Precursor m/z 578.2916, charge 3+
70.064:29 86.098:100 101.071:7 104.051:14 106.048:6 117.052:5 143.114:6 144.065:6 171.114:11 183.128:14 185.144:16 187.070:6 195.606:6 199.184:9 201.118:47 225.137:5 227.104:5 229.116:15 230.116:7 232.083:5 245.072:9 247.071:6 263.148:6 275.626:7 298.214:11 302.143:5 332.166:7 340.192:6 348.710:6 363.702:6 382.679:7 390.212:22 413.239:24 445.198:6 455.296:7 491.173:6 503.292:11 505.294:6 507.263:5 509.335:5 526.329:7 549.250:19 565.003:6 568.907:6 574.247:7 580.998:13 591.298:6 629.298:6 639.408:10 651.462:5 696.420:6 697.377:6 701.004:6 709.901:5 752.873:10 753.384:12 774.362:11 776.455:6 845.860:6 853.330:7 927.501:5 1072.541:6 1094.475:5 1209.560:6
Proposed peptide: DIIAILGMDELSEADK
Confidence in the match: high
Modified residues: none; Error: -4.1 ppm; Intensity explained: 35%; Measured neutral mass: 1731.853 Da; Order not shown by the fragments: D1-I2, I3-A4, M8-L11, S12-K16
Annotated peaks:
| m/z | ion |
|---|---|
| 86.098 | immonium L/I |
| 104.051 | immonium M |
| 229.116 | b2 |
| 298.214 | internal IIA |
| 413.239 | b4 |
| 445.198 | y4-NH3 |
| 526.329 | b5 |
| 549.250 | y5 |
| 639.408 | b6 |
| 696.420 | b7 |
| 752.873 | y14++ |
| 774.362 | y7-NH3 |
| 1094.475 | y10 |

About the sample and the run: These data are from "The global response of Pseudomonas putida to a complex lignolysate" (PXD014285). In terms of species, the sample is from Pseudomonas putida KT2440. Experimental condition: strain: KT2440; material: cell pellet; time: 10 hours. Digestion enzyme: trypsin. These spectra were measured on 6550 iFunnel Q-TOF LC/MS.